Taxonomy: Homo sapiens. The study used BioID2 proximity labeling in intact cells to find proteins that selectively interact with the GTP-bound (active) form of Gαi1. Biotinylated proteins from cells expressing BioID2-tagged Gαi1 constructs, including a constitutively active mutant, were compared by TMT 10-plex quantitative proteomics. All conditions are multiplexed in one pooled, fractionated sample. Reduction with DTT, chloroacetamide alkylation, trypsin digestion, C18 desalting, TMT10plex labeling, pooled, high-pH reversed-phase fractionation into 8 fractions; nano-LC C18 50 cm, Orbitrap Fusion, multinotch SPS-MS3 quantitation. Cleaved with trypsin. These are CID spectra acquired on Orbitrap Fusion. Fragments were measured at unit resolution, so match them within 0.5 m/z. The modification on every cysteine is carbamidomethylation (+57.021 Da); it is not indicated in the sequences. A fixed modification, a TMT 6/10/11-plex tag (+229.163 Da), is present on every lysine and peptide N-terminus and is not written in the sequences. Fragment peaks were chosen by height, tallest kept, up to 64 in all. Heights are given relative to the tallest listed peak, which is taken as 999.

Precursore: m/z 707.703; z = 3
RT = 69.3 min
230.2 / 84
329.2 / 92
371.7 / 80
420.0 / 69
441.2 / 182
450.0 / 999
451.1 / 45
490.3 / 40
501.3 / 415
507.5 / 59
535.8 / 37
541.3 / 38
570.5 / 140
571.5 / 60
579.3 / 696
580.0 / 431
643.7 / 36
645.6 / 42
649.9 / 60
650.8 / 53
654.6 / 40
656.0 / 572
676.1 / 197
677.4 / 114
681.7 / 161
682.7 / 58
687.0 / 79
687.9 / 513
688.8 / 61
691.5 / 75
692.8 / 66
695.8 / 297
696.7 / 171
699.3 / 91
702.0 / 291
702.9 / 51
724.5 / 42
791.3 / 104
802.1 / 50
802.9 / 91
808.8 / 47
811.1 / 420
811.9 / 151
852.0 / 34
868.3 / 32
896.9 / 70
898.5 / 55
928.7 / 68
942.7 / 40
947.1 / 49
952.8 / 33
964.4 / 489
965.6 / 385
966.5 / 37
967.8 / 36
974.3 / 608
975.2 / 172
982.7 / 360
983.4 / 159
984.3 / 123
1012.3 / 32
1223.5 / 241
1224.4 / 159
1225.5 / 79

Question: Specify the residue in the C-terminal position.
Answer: R (arginine).

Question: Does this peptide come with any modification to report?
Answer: No modifications to list.

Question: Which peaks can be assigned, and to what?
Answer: 329.2: b1; 450.0: y5 2+; 501.3: b3; 507.5: y6 2+; 535.8: y7 2+; 541.3: y4; 570.5: y8-H2O 2+; 579.3: y8 2+; 702.0: precursor-H2O 3+; 791.3: b11 2+; 811.1: y12 2+; 896.9: y14 2+; 898.5: y5; 964.4: b7; 965.6: b7 M+1; 974.3: b14 2+; 1223.5: b10; 1224.4: b10 M+1

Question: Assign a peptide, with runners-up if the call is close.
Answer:
  VGDCMGDSGDKPLRR	99%

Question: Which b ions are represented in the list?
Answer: b1, b3, b7, b10, b11 and b14.